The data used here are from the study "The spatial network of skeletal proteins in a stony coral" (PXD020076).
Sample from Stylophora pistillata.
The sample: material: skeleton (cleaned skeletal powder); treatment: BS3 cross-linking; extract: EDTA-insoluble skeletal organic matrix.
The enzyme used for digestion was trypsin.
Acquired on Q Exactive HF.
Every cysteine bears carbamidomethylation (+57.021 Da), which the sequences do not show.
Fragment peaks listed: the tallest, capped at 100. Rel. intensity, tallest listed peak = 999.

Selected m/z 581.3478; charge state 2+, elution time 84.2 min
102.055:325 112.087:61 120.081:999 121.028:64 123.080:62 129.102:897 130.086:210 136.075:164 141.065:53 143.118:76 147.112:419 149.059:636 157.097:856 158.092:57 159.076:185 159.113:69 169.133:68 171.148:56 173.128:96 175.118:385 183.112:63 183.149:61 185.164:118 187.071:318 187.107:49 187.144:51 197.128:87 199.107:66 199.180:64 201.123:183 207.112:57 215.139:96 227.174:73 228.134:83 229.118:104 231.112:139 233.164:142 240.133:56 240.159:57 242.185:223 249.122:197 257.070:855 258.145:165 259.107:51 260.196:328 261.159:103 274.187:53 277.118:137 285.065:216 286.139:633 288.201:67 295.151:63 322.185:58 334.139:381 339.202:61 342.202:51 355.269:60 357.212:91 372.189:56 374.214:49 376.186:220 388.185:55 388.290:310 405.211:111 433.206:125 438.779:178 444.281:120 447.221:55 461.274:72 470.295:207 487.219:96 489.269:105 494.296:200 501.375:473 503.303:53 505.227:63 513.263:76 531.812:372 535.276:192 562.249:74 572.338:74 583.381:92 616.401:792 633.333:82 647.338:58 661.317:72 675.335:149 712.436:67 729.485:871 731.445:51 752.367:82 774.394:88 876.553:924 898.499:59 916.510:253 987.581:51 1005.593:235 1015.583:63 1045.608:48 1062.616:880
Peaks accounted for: immonium E = 102.055 | immonium F = 120.081 | a2 = 129.102 | y1-NH3 = 130.086 | y1 = 147.112 | b2 = 157.097 | int. GE-CO = 159.076 | int. GE = 187.071 | int. LD-CO = 201.123 | int. LD = 229.118 | int. FL-CO = 233.164 | y2-H2O = 242.185 | int. EF-CO = 249.122 | a3 = 258.145 | int. EF-H2O = 259.107 | y2 = 260.196 | int. FL = 261.159 | int. EF = 277.118 | b3 = 286.139 | int. GEF = 334.139 | int. LDL = 342.202 | int. LKL = 355.269 | int. DLK = 357.212 | int. FLD = 376.186 | y3 = 388.290 | a4 = 405.211 | b4 = 433.206 | y7++ = 438.779 | int. GEFL = 447.221 | int. LDLK = 470.295 | int. FLDL = 489.269 | y8-H2O++ = 494.296 | y4 = 501.375 | y8++ = 503.303 | int. EFLD = 505.227 | y9++ = 531.812 | parent-H2O++ = 572.338 | y5 = 616.401 | b6 = 661.317 | y6 = 729.485 | b7 = 774.394 | y7 = 876.553 | y8-H2O = 987.581 | y8 = 1005.593 | b9 = 1015.583 | y9 = 1062.616
Matches:
* VGEFLDLKLK, 99%
Precursor error: +0.5 ppm
Matched intensity: 69%
Order not shown by the fragments: none